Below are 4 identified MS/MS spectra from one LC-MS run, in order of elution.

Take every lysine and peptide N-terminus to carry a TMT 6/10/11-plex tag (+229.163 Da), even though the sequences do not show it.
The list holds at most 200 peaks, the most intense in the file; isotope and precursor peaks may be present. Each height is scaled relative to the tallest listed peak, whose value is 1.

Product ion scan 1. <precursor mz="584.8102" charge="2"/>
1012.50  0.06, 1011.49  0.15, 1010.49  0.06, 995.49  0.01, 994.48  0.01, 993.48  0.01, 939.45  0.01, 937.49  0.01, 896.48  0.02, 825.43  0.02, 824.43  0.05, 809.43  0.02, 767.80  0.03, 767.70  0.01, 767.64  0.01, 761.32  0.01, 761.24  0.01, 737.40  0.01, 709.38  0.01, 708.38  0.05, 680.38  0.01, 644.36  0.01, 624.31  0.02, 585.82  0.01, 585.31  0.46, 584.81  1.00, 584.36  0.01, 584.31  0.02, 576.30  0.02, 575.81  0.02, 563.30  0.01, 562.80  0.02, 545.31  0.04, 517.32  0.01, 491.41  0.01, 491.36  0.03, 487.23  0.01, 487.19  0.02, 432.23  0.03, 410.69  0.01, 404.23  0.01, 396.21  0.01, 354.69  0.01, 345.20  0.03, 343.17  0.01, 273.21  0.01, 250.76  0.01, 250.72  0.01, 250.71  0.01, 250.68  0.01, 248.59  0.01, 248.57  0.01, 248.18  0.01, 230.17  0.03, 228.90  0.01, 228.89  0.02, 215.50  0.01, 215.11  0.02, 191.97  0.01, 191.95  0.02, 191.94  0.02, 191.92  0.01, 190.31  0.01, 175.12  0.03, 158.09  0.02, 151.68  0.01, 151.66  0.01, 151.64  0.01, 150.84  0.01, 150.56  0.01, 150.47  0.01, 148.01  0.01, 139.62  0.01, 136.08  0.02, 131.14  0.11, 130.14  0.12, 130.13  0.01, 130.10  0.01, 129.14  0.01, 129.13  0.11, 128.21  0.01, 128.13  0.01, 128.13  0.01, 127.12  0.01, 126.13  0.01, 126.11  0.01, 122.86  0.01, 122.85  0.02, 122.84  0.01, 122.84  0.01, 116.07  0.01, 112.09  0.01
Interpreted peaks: 175.12 -> y1 +R, 624.31 -> y5, 737.40 -> y6 +L, 824.43 -> y7 +S, 345.20 -> b1 +D, 432.23 -> b2 +S, 545.31 -> b3 +L, 708.38 -> b4 +Y, 809.43 -> b5 +T, 937.49 -> b6 +Q, 158.09 -> y1-NH3, 215.11 -> y2-NH3, 343.17 -> y3-NH3, 404.23 -> a2, 517.32 -> a3, 680.38 -> a4, 575.81 -> precursor-H2O(2+), 584.81 -> precursor(2+), 112.09 -> immonium R-NH3, 136.08 -> immonium Y, 230.17 -> intact tag, 126.13 -> reporter ion, 127.12 -> reporter ion, 128.13 -> reporter ion, 128.13 -> reporter ion, 129.13 -> reporter ion, 129.14 -> reporter ion, 130.13 -> reporter ion, 130.14 -> reporter ion, 131.14 -> reporter ion, 576.30 -> precursor-H2O(2+) 13C, 585.31 -> precursor(2+) 13C, 585.82 -> precursor(2+) 13C2, 709.38 -> b4 13C, 825.43 -> y7 13C
Best candidate: DSLYTQGR
Est. probability: 0.99

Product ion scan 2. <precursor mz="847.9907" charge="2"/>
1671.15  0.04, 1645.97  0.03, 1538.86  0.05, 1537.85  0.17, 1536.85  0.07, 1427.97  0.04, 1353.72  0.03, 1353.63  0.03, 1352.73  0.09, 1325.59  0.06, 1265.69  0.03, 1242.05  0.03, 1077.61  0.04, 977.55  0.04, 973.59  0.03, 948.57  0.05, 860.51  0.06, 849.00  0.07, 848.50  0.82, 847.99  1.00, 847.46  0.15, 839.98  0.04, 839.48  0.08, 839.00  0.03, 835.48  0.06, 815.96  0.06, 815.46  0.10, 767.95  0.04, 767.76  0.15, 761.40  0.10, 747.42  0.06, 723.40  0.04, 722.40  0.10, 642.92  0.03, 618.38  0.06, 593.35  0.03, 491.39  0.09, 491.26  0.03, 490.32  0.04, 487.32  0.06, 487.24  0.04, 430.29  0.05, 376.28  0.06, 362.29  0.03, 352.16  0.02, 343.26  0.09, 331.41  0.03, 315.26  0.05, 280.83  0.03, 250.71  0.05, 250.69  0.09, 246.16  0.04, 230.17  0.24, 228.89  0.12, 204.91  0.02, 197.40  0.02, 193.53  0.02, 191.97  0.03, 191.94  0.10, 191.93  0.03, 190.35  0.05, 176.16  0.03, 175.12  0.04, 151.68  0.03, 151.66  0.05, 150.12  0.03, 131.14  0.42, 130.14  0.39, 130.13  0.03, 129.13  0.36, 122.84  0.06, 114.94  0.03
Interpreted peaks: 376.28 -> y1 +K, 490.32 -> y2 +N, 618.38 -> y3 +Q, 747.42 -> y4 +E, 860.51 -> y5 +I, 973.59 -> y6 +I, 1265.69 -> y8 +YE, 1352.73 -> y9 +S, 343.26 -> b1 +I, 430.29 -> b2 +S, 593.35 -> b3 +Y, 722.40 -> b4 +E, 835.48 -> b5 +I, 948.57 -> b6 +I, 1077.61 -> b7 +E, 315.26 -> a1, 839.00 -> precursor-H2O(2+), 839.48 -> precursor-NH3(2+), 847.99 -> precursor(2+), 230.17 -> intact tag, 129.13 -> reporter ion, 130.13 -> reporter ion, 130.14 -> reporter ion, 131.14 -> reporter ion, 723.40 -> b4 13C, 839.98 -> precursor-NH3(2+) 13C, 848.50 -> precursor(2+) 13C, 849.00 -> precursor(2+) 13C2, 1353.72 -> y9 13C
Best candidate: ISYEIIEQNK
Est. probability: 0.99

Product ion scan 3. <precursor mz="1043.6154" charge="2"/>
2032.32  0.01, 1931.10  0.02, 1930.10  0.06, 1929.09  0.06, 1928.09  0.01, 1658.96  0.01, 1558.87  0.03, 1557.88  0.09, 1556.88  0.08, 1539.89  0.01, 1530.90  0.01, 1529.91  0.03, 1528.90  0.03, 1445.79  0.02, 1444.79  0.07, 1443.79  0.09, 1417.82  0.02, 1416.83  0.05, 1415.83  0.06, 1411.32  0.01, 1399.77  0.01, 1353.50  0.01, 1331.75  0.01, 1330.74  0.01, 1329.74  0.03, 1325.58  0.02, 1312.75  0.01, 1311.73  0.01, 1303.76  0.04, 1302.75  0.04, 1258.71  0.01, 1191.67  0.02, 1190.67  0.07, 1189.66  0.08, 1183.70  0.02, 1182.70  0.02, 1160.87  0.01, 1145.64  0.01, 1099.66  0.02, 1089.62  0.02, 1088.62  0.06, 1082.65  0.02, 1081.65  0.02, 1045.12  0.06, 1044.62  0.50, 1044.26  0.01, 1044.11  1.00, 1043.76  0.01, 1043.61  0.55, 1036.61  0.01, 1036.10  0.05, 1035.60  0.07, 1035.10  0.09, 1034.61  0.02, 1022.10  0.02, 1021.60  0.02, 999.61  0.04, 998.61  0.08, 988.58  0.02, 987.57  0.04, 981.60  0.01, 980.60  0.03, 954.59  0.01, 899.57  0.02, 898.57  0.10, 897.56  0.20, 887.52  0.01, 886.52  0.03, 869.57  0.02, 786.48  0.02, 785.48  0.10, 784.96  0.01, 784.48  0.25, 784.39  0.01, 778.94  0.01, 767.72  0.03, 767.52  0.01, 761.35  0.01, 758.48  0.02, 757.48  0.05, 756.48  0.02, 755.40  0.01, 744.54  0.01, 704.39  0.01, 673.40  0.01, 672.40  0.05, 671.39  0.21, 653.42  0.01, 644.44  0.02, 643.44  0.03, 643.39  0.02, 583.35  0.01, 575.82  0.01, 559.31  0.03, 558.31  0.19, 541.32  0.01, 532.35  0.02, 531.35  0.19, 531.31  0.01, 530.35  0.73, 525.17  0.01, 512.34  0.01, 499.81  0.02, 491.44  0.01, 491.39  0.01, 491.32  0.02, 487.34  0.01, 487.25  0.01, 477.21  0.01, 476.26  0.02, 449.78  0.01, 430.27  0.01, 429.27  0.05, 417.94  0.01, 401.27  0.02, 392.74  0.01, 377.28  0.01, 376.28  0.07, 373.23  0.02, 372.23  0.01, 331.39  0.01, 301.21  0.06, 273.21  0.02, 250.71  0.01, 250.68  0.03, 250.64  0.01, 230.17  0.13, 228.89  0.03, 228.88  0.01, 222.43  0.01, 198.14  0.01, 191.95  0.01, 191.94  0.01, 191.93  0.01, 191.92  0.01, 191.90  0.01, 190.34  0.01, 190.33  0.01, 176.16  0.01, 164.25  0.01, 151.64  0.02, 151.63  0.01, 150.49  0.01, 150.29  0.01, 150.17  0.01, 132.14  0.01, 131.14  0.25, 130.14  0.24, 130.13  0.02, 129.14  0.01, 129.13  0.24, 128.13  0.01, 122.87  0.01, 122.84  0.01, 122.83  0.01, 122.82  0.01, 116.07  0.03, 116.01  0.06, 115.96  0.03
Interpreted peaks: 376.28 -> y1 +K, 530.35 -> y3 +PG, 643.44 -> y4 +I, 757.48 -> y5 +N, 886.52 -> y6 +E, 987.57 -> y7 +T, 1088.62 -> y8 +T, 1189.66 -> y9 +T, 1302.75 -> y10 +I, 1415.83 -> y11 +L, 301.21 -> b1 +A, 429.27 -> b2 +Q, 558.31 -> b3 +E, 671.39 -> b4 +I, 784.48 -> b5 +L, 897.56 -> b6 +I, 998.61 -> b7 +T, 1099.66 -> b8 +T, 1329.74 -> b10 +TE, 1443.79 -> b11 +N, 1556.88 -> b12 +I, 512.34 -> y3-H2O, 980.60 -> b7-H2O, 1081.65 -> b8-H2O, 1182.70 -> b9-H2O, 1311.73 -> b10-H2O, 273.21 -> a1, 401.27 -> a2, 756.48 -> a5, 869.57 -> a6, 1034.61 -> precursor-H2O(2+), 1035.10 -> precursor-NH3(2+), 1043.61 -> precursor(2+), 230.17 -> intact tag, 128.13 -> reporter ion, 129.13 -> reporter ion, 129.14 -> reporter ion, 130.13 -> reporter ion, 130.14 -> reporter ion, 131.14 -> reporter ion, 132.14 -> reporter ion 13C, 377.28 -> y1 13C, 430.27 -> b2 13C, 531.35 -> y3 13C, 532.35 -> y3 13C2, 559.31 -> b3 13C, 644.44 -> y4 13C, 672.40 -> b4 13C, 673.40 -> b4 13C2, 758.48 -> y5 13C, 785.48 -> b5 13C, 786.48 -> b5 13C2, 887.52 -> y6 13C, 898.57 -> b6 13C, 899.57 -> b6 13C2, 981.60 -> b7-H2O 13C, 988.58 -> y7 13C, 999.61 -> b7 13C, 1035.60 -> precursor-NH3(2+) 13C, 1036.10 -> precursor-NH3(2+) 13C2, 1036.61 -> precursor-NH3(2+) 13C3, 1044.11 -> precursor(2+) 13C, 1044.62 -> precursor(2+) 13C2, 1045.12 -> precursor(2+) 13C3, 1082.65 -> b8-H2O 13C, 1089.62 -> y8 13C, 1183.70 -> b9-H2O 13C, 1190.67 -> y9 13C, 1191.67 -> y9 13C2, 1303.76 -> y10 13C, 1312.75 -> b10-H2O 13C, 1330.74 -> b10 13C, 1331.75 -> b10 13C2, 1416.83 -> y11 13C, 1444.79 -> b11 13C, 1445.79 -> b11 13C2, 1557.88 -> b12 13C, 1558.87 -> b12 13C2
Best candidate: AQEILITTTENIPGK
Est. probability: 0.99

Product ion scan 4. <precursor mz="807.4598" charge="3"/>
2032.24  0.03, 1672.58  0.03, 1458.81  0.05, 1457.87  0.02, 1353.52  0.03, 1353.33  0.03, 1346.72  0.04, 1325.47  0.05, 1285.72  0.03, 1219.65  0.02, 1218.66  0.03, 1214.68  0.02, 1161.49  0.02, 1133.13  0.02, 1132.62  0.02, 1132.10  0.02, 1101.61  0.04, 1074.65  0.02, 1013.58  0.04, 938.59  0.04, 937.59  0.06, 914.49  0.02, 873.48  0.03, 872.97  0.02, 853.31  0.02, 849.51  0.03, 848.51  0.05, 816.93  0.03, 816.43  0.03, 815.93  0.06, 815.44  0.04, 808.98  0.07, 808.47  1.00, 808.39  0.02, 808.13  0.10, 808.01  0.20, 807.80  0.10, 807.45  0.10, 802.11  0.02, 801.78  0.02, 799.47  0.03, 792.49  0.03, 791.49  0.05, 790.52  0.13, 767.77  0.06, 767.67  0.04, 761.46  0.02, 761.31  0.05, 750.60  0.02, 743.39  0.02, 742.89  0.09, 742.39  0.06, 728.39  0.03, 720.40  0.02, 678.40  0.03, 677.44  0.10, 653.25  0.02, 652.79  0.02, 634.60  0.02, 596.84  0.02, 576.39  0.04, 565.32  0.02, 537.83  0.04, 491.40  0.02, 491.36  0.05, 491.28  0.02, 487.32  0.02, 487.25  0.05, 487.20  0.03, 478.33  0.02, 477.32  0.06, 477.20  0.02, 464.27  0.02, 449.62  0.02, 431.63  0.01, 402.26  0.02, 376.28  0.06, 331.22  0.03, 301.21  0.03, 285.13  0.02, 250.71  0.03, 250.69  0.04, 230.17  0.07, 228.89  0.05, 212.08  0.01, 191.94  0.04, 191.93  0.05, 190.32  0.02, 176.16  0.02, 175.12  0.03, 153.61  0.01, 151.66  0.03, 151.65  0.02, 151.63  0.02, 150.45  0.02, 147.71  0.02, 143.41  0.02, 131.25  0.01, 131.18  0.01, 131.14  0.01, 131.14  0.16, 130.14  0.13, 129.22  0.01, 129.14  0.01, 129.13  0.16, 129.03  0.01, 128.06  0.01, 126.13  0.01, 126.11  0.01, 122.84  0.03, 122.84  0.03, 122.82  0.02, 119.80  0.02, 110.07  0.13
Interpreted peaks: 376.28 -> y1 +K, 477.32 -> y2 +T, 576.39 -> y3 +V, 677.44 -> y4 +T, 790.52 -> y5 +L, 937.59 -> y6 +F, 1074.65 -> y7 +H, 537.83 -> y7(2+), 815.44 -> y13(2+), 301.21 -> b1 +A, 464.27 -> b2 +Y, 565.32 -> b3 +T, 678.40 -> b4 +I, 791.49 -> b5 +I, 848.51 -> b6 +G, 1218.66 -> b10, 1346.72 -> b11 +Q, 742.39 -> b12(2+) +H, 815.93 -> b13(2+) +F, 914.49 -> b15-NH3(2+), 801.78 -> precursor-NH3(3+), 110.07 -> immonium H, 230.17 -> intact tag, 126.13 -> reporter ion, 129.13 -> reporter ion, 129.14 -> reporter ion, 130.14 -> reporter ion, 131.14 -> reporter ion, 131.14 -> reporter ion, 478.33 -> y2 13C, 742.89 -> b12(2+) 13C, 743.39 -> b12(2+) 13C2, 816.43 -> b13(2+) 13C, 816.93 -> b13(2+) 13C2, 849.51 -> b6 13C, 938.59 -> y6 13C, 1219.65 -> b10 13C
Best candidate: AYTIIGPGSEQHFLTVTK
Est. probability: 0.99

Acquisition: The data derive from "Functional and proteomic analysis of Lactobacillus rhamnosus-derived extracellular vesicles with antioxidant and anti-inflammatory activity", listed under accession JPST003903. Species: Lacticaseibacillus rhamnosus. Conditions of this sample: strain: BS-Pro-8 (KCTC 15876BP); material: bacterial vesicles (extracellular vesicles and cell-derived vesicles, pooled); method: TMT 6-plex, nano-LC C18, Orbitrap Exploris 480; tmt channels: extracellular vesicles and cell-derived vesicles. The protein sample was treated with trypsin for digestion. Fragmentation used: HCD.